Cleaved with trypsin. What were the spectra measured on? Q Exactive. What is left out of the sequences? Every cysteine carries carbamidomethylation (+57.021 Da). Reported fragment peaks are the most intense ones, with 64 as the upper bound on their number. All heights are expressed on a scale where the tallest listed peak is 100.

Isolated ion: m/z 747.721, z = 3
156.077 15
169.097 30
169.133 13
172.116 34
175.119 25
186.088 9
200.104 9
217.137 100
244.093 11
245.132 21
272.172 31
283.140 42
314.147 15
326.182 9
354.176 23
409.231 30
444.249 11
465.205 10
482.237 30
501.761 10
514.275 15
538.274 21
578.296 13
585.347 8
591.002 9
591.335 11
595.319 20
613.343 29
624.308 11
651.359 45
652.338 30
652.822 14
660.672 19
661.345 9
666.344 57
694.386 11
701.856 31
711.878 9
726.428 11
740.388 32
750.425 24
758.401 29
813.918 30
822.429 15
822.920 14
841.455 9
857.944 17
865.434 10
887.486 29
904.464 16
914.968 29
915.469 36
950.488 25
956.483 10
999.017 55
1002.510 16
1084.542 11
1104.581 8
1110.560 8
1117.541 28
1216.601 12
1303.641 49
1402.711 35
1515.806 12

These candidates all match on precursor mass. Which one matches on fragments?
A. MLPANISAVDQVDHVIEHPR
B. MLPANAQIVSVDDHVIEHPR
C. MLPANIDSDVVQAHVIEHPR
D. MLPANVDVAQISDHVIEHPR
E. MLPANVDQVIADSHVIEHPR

(B)
Matches among the b and y ions: 16 for A, 24 for B, 14 for C, 16 for D and 14 for E.

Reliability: 0.99
Peaks accounted for:
169.097  internal PA
175.119  y1+
186.088  internal AN
200.104  internal AQ
217.137  a2+
245.132  b2+
272.172  y2+
283.140  internal PAN
314.147  internal NAQ
326.182  y5++
354.176  internal PANA
409.231  y3+
444.249  y7++
482.237  internal PANAQ
501.761  y8++
538.274  y4+
595.319  internal PANAQI
651.359  y5+
666.344  y18+++
701.856  y12++
750.425  y6+
758.401  y13++
813.918  y14-NH3++
822.429  y14++
857.944  y15++
887.486  y7+
914.968  y16++
915.469  y16++ M+1
950.488  y17++
999.017  y18++
1002.510  y8+
1117.541  y9+
1216.601  y10+
1303.641  y11+
1402.711  y12+
1515.806  y13+